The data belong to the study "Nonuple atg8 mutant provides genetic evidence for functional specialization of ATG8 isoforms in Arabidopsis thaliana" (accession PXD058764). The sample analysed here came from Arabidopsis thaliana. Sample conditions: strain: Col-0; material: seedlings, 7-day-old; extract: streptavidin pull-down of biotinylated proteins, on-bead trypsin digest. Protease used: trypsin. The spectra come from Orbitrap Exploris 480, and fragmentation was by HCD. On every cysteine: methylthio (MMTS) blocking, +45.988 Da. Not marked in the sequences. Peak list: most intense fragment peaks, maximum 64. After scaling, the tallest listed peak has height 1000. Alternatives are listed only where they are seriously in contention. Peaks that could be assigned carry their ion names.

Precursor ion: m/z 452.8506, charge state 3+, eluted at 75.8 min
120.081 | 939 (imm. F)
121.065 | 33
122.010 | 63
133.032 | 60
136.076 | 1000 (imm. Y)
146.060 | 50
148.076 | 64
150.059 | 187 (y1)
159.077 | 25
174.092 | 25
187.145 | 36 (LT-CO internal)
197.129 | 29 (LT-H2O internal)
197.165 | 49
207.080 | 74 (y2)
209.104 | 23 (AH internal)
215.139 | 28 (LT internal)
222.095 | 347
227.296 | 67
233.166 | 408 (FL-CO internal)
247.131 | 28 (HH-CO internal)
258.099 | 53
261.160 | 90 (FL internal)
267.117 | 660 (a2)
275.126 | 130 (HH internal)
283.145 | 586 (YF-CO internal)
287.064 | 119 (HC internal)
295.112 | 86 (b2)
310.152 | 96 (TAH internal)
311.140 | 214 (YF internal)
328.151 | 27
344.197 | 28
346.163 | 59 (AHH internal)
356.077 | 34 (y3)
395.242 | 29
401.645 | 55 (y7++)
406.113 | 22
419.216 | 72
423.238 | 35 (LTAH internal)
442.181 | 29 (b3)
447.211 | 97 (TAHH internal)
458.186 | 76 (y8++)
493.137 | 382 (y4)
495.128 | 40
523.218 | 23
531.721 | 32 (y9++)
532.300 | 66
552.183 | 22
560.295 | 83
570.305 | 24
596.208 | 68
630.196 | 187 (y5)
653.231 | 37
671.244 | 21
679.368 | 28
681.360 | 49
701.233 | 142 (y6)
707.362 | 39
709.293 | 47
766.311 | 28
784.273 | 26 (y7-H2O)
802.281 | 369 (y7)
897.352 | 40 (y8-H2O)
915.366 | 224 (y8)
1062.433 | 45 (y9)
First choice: MYFLTAHHCGM
Match confidence: very strong
PTMs: only the fixed ones
Formula: C59H85N15O14S4
Theoretical neutral mass: 1355.5283 Da
Backbone bonds with an ion: 9 of 10
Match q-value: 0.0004
From protein: Protease 1 (P15636)
Protein's organism: Achromobacter lyticus
Precursor neutral mass: 1355.530 Da
Residues the ladder does not order: M1-Y2